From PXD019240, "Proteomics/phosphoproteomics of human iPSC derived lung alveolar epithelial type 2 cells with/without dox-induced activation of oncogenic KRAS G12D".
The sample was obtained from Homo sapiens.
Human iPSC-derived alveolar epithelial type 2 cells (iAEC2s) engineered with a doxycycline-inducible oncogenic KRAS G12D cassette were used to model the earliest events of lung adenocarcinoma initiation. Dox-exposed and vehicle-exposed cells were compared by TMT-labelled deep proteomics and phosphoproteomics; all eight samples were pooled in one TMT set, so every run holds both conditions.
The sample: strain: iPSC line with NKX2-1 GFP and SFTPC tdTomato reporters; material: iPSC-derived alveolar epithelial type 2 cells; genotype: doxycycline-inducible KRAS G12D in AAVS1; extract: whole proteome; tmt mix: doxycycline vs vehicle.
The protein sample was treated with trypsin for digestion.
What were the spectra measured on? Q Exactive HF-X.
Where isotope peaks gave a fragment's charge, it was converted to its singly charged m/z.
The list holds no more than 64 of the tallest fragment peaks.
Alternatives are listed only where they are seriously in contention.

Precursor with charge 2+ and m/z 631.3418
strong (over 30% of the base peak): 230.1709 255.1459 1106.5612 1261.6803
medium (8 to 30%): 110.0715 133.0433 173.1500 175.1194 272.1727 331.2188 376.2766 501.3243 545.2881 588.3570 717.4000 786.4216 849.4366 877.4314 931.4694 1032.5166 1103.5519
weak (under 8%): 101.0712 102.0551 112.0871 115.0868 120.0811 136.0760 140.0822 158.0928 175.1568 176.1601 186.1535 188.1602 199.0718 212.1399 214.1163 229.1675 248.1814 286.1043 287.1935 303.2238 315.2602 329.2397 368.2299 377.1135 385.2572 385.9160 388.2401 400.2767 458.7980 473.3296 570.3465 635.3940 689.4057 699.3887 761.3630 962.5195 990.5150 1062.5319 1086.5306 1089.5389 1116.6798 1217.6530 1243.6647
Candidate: [TMT6plex]-TGISEC[Carbamidomethyl]LPR (confident, 99%)
PTMs: a TMT 6/10/11-plex tag on the N-terminus and carbamidomethylation on C6; Formula: C50[13C]4H93N14[15N]O17S; Precursor mass error: -0.7 ppm; Explained intensity: 66%; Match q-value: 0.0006; Species: Homo sapiens; Neutral mass: 1260.669 Da; Order not shown by the fragments: none
Fragment annotation: precursor (1261.6803), whole tag (230.1709), y2-NH3 (255.1459), b6 (877.4314), b5 (717.4000), y1 (175.1194), y2 (272.1727), immonium C(cam) (133.0433), a6 (849.4366), b3 (501.3243), y4 (545.2881), y8 (931.4694), b4 (588.3570), b1 (331.2188), b2 (388.2401), y1-NH3 (158.0928), immonium R-NH3 (112.0871), a1 (303.2238), a3 (473.3296), y6 (761.3630), b7 (990.5150), a7 (962.5195), a5 (689.4057), y3 (385.2572), immonium E (102.0551), b5-H2O (699.3887), b4-H2O (570.3465), int SEC[Carbamidomethyl] (377.1135), y3-NH3 (368.2299)